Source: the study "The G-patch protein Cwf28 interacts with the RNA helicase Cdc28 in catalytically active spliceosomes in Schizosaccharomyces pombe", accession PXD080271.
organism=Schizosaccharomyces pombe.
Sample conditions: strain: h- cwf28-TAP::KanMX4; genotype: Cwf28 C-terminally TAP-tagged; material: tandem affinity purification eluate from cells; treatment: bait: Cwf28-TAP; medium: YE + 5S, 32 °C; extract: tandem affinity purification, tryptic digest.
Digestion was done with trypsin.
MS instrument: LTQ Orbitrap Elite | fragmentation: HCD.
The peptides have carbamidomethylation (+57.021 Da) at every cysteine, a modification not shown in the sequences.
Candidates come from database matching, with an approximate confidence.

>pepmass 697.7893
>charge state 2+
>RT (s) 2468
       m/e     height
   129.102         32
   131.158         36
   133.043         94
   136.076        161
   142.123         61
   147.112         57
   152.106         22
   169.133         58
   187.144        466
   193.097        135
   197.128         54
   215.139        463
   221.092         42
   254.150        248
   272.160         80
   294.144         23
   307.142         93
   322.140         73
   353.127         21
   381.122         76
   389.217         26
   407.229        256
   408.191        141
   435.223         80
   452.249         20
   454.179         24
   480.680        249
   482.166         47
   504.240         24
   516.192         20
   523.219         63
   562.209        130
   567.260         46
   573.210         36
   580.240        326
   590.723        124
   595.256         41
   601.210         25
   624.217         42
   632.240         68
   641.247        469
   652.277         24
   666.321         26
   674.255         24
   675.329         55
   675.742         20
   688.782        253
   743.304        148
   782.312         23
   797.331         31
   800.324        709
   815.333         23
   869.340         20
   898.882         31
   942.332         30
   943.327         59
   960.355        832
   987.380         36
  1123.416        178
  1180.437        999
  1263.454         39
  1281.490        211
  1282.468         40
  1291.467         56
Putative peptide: LTGYCGYGDTCK (prob. 0.99)
PTMs: only the fixed ones
Formula: C58H87N15O21S2
Mass error: -0.1 ppm
Share of listed intensity explained: 90%
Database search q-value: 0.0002
Organism: Schizosaccharomyces pombe
Observed mass: 1393.564 Da
Order not shown by the fragments: none
Explained peaks: y1-H2O at 129.102; Imm-C(cam) at 133.043; Imm-Y at 136.076; y1 at 147.112; a2 at 187.144; GY-CO internal at 193.097; b2-H2O at 197.128; b2 at 215.139; GY internal at 221.092; b3-H2O at 254.150; b3 at 272.160; y2 at 307.142; TGY internal at 322.140; GYC internal at 381.122; a4 at 407.229; y3 at 408.191; b4 at 435.223; y8 2+ at 480.680; y4 at 523.219; y9 2+ at 562.209; a5 at 567.260; y5 at 580.240; y10 2+ at 590.723; b5 at 595.256; y11-H2O 2+ at 632.240; y11 2+ at 641.247; b6 at 652.277; precursor-H2O 2+ at 688.782; y6 at 743.304; y7-H2O at 782.312; b7-H2O at 797.331; y7 at 800.324; b7 at 815.333; y8-NH3 at 943.327; y8 at 960.355; b9 at 987.380; y9 at 1123.416; y10 at 1180.437; y11 at 1281.490